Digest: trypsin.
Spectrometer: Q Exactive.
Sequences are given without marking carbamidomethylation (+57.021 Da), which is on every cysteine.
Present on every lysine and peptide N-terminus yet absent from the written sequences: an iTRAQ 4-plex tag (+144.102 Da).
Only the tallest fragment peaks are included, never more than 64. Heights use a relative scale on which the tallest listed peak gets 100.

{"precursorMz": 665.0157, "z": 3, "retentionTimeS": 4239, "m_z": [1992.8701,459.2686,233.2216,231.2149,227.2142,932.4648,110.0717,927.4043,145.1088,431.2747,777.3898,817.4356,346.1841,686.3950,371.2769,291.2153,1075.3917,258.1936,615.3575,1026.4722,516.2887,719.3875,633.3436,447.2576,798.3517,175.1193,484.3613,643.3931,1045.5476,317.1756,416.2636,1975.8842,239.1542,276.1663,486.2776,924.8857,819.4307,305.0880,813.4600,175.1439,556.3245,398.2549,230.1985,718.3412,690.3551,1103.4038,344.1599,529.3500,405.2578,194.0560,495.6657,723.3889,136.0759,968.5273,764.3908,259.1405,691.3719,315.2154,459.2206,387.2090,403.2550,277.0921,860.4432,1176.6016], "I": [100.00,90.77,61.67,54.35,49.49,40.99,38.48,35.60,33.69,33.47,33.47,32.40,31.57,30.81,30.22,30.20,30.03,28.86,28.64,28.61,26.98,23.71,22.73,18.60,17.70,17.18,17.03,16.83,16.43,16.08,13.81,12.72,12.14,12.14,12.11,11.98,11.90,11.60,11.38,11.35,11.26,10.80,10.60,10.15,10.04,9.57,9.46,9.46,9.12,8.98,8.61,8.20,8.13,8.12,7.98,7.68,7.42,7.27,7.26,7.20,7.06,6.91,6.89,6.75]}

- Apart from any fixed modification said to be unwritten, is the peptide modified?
  No modifications to list.

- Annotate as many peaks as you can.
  {"immonium Y": 136.0759, "whole tag": 145.1088, "y1": 175.1193, "b2": 346.1841, "a3": 431.2747, "b3": 459.2686, "y4": 516.2887, "b4": 556.3245, "y5": 615.3575, "y6": 686.3950, "int. PYTQLD": 718.3412, "b5": 719.3875, "y7": 817.4356, "y8": 932.4648, "y9": 1045.5476, "b9": 1176.6016}

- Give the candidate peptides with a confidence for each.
  1. SNIPYTQLDMAVVQNR (prob. 99%)

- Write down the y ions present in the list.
  y1, y4, y5, y6, y7, y8 and y9.

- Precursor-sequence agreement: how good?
  The theoretical value, m/z 665.0146, yields a relative error of +1.6 ppm.